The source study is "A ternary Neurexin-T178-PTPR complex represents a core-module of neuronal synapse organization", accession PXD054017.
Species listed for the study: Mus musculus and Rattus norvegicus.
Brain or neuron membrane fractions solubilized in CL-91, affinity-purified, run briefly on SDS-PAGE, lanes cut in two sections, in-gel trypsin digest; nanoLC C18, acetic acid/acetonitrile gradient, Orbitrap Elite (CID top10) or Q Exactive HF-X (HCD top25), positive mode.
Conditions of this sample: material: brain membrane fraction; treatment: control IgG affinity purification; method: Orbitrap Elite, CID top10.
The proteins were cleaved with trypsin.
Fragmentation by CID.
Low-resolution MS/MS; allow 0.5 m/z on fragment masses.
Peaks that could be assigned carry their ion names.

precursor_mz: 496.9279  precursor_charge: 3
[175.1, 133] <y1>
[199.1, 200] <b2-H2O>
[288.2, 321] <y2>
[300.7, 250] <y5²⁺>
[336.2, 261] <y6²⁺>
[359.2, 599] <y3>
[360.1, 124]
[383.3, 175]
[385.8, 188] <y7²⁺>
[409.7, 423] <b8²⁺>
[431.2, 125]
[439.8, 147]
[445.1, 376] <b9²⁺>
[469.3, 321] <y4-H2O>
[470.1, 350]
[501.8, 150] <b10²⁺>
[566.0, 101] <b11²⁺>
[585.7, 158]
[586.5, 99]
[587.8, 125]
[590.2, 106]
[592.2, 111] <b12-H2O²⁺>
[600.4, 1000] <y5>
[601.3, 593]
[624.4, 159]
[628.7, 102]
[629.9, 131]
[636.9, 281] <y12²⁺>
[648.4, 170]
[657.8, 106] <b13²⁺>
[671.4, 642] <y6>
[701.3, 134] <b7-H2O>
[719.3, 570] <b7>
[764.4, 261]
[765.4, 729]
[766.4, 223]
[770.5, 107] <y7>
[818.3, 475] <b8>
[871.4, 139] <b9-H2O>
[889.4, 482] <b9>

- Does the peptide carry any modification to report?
  Modifications to report: none.

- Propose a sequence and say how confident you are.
  TDSQSEAVAIQAIR
Match probability: 0.99
Lower-ranked matches: n/a